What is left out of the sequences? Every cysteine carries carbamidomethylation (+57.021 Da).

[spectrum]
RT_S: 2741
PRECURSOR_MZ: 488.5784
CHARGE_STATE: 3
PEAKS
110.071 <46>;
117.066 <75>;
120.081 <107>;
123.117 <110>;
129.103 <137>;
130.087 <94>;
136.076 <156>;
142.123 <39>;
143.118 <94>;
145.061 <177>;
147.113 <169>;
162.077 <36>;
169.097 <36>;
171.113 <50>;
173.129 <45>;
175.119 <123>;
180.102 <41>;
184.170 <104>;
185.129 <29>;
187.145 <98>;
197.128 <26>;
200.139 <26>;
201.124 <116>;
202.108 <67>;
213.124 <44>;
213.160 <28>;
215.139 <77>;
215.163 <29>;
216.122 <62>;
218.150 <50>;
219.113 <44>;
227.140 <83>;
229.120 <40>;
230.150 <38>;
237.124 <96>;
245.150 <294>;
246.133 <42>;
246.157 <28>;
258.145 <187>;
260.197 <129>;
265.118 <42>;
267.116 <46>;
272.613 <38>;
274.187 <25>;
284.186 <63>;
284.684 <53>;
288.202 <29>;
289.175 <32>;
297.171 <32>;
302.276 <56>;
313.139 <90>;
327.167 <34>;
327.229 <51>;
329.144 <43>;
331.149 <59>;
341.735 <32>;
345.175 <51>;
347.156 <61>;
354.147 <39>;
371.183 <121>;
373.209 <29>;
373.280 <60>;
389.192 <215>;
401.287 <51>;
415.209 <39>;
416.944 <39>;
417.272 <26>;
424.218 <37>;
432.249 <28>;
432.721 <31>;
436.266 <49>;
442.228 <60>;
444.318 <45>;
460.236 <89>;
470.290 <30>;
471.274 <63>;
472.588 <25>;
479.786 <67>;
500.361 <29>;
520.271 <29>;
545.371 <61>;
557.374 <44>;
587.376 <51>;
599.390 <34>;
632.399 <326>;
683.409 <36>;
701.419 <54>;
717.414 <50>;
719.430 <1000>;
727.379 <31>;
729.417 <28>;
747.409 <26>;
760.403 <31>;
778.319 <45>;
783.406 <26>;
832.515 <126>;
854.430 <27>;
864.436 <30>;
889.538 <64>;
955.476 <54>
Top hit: ITYMTAAHDLEAK, probability 90%
Elemental formula: C64H102N16O21S | Calculated mass: 1462.7126 Da | Error: +0.5 ppm | Explained intensity: 15% | Backbone bonds with an ion: 6 of 12 | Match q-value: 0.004 | Source protein: Sorting nexin 1 (SNX1, D8LM83) | Protein's organism: Ectocarpus siliculosus | Order taken from the database: I1-T2, Y3-M4, A7-E11
Assignments:
- y1, 147.11
- imm. Y, 136.08
- y1-H2O, 129.10
- y2-NH3, 201.12
- a2, 187.15
- y1-NH3, 130.09
- b2, 215.14
- y9, 955.48
- y2, 218.15
- imm. H, 110.07
- y8, 854.43
- y7, 783.41
- b2-H2O, 197.13
- y2-H2O, 200.14
Probable second peptide in the scan: SGLSSTALLK (2+), giving b2 145.06, b3 258.15, y2 260.20, b4 345.18, y3 373.28, y4 444.32, y6 632.40, y7 719.43, y8 832.52, y9 889.54

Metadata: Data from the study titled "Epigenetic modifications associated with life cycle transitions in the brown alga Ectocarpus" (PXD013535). Sample: Ectocarpus siliculosus. The sample: strain: Ec32; material: histones from isolated nuclei; extract: acid-extracted histones, SDS-PAGE gel band, protease digest. Digestion enzyme: trypsin. Instrument and fragmentation method: Q Exactive HF-X, HCD.